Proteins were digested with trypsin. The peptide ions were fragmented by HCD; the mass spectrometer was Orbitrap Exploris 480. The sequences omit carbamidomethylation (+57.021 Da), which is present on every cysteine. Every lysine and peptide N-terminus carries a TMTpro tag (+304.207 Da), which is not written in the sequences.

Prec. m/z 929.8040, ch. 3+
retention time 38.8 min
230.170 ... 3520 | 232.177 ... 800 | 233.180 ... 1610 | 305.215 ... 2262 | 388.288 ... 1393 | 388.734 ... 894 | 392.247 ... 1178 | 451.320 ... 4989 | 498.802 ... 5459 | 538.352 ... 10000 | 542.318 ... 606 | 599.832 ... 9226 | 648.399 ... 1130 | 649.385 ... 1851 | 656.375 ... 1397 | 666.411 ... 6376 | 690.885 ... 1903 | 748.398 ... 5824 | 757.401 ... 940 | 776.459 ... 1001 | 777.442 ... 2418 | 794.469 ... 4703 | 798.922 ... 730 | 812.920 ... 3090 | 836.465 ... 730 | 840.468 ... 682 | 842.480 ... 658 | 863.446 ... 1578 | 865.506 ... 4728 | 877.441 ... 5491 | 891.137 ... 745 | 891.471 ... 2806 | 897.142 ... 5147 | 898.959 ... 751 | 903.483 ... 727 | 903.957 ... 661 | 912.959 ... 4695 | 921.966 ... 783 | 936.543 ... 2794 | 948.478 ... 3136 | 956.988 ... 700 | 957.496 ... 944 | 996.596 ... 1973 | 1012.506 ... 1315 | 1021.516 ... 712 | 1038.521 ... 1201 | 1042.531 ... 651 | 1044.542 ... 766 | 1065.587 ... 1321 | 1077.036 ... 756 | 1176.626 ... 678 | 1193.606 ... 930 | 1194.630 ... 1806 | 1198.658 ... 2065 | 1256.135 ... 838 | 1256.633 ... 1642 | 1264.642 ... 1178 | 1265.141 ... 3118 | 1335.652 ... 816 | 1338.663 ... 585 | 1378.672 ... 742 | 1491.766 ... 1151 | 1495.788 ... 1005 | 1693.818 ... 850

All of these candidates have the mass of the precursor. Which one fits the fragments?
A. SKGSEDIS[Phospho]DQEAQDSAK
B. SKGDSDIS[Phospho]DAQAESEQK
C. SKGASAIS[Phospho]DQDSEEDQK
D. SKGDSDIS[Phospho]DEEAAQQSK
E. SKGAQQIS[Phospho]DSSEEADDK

Choice D, SKGDSDIS[Phospho]DEEAAQQSK.

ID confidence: secure
Peak identities: 538.35 -> y2, 599.83 -> b6²⁺, 666.41 -> y3, 748.40 -> b9-H3PO4²⁺, 877.44 -> b11-H3PO4²⁺, 498.80 -> b4²⁺, 897.14 -> precursor-H3PO4³⁺, 451.32 -> y1, 865.51 -> y5, 794.47 -> y4, 912.96 -> b12-H3PO4²⁺, 948.48 -> b13-H3PO4²⁺, 812.92 -> b10-H3PO4²⁺, 936.54 -> y6, 777.44 -> y4-NH3, 305.22 -> whole tag, 1198.66 -> b6, 996.60 -> b4, 690.89 -> b8-H3PO4²⁺, 649.39 -> y3-NH3, 1194.63 -> y8, 656.38 -> b7²⁺, 1065.59 -> y7, 1012.51 -> b14-H3PO4²⁺, 392.25 -> b1, 1491.77 -> y11-H3PO4, 648.40 -> y3-H2O, 1495.79 -> b9-H3PO4, 776.46 -> y4-H2O, 388.73 -> y4-H2O²⁺, 1693.82 -> y13-H3PO4, 1378.67 -> y10-H3PO4, 1176.63 -> y8-H2O, 542.32 -> b5²⁺